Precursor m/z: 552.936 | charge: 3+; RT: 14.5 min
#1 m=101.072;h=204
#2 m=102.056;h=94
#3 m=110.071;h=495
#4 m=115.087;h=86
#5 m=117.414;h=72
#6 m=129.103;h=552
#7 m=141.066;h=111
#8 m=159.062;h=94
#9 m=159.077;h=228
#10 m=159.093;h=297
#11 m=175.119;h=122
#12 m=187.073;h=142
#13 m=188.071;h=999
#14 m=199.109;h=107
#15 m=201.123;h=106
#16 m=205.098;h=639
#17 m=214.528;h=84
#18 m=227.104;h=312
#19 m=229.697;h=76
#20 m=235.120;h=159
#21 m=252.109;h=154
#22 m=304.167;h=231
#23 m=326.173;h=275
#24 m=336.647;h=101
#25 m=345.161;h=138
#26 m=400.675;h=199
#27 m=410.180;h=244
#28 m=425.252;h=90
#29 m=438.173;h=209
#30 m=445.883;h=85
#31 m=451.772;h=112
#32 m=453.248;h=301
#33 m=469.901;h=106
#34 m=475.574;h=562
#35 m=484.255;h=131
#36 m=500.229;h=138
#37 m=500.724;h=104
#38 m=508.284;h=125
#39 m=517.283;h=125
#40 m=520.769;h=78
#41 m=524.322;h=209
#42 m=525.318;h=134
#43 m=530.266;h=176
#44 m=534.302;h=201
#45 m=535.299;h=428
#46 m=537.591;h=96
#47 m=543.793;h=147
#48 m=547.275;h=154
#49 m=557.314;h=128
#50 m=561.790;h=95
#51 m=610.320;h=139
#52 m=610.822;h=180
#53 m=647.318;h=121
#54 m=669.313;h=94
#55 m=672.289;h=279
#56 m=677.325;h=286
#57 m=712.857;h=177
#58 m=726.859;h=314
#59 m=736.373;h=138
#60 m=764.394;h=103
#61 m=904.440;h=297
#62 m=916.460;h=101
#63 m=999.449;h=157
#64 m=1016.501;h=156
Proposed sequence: GENHPHQAQKPEVW
Confidence in the match: 0.99
Mods: none; Chemical formula: C73H105N23O22; Monoisotopic mass: 1655.7805 Da; Protein: Large ribosomal subunit protein uL13 (rplM, A0A1M6GB11); Location: 128-141; Precursor neutral mass: 1655.786 Da
Peaks accounted for:
  101.072 Q immonium
  102.056 E immonium
  110.071 H immonium
  159.077 a2
  159.093 W immonium
  187.073 b2
  205.098 y1
  304.167 y2
  326.173 int(PEV)
  336.647 b6^2
  400.675 b7^2
  410.180 a4
  425.252 int(AQKP)
  438.173 b4
  484.255 y8-18^2
  500.229 b9^2
  530.266 y4
  561.790 y9^2
  610.320 y10^2
  610.822 y10^2 iso1
  672.289 b6
  677.325 b12^2
  726.859 b13^2
  999.449 b9

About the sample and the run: This one is from Desulfofundulus sp. TPOSR. Sample details: strain: TPOSR (DSM 110707); genome: GCF_011393055.1; material: cells; treatment: lactate (20 mM) as electron donor; time: mid-exponential phase. Proteins were cut into peptides with trypsin. Acquisition: HCD on Orbitrap Exploris 480.